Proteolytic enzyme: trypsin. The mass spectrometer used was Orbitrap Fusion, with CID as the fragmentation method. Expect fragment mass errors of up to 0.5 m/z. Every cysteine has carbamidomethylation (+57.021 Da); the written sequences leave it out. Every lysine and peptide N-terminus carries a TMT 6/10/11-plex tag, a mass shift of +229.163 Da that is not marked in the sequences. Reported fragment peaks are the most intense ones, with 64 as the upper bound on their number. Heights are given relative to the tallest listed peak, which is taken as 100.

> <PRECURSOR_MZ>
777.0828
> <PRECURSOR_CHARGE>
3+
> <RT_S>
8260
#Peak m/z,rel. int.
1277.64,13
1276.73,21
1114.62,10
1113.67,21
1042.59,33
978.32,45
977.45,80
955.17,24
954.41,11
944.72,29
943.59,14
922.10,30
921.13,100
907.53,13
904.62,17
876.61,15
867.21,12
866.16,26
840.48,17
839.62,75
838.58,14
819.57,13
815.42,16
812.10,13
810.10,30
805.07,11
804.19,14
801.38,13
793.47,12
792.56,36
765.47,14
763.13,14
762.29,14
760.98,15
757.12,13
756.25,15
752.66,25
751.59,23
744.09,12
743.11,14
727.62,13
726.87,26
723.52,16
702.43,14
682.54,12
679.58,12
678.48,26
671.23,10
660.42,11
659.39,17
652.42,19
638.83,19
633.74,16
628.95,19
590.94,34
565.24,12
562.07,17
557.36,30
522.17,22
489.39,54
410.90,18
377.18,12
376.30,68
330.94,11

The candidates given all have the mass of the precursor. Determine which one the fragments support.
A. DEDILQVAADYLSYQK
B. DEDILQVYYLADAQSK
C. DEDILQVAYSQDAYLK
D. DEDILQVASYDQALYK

Best fit: C
Matches (b and y ions) = 7 for A, 6 for B, 11 for C and 9 for D.

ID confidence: near certain, 99%
Identified fragments:
376.30 → y1
377.18 → y1 isotope
489.39 → y2
557.36 → b8++
638.83 → b9++
652.42 → y3
682.54 → b10++
702.43 → b4
723.52 → y4
804.19 → b12++
815.42 → b5
838.58 → y5
839.62 → b13++
921.13 → b14++
943.59 → b6
977.45 → b15++
1042.59 → b7
1113.67 → b8
1114.62 → b8 isotope
1276.73 → b9
1277.64 → b9 isotope